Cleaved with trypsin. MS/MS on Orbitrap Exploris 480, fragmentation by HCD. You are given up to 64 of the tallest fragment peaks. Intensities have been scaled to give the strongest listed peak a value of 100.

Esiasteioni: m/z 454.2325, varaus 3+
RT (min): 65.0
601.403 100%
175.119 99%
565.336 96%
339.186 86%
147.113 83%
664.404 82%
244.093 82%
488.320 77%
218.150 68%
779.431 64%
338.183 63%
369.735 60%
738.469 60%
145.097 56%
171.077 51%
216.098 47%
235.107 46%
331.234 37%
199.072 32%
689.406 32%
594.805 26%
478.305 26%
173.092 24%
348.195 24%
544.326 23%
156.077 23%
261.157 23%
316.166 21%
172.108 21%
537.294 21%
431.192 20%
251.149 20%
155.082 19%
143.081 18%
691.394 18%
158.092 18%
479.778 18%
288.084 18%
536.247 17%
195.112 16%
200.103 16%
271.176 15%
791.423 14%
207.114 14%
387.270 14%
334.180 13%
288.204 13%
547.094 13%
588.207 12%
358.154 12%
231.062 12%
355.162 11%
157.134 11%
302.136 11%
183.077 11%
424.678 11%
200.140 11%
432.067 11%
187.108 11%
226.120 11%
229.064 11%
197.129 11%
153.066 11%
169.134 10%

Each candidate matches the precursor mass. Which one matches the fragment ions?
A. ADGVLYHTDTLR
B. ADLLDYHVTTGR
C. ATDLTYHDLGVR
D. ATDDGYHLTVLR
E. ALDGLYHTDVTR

Select D (ATDDGYHLTVLR). b and y ions matched in the spectrum: 3 for A, 1 for B, 4 for C, 11 for D and 1 for E.

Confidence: 0.99
Fragment ions: 145.097 [a2] | 155.082 [b2-H2O] | 158.092 [y1-NH3] | 173.092 [b2] | 175.119 [y1] | 271.176 [y2-NH3] | 288.084 [int. DDG] | 288.204 [y2] | 358.154 [int. GYH] | 369.735 [y6^2+] | 387.270 [y3] | 479.778 [y8^2+] | 488.320 [y4] | 537.294 [y9^2+] | 594.805 [y10^2+] | 601.403 [y5] | 738.469 [y6]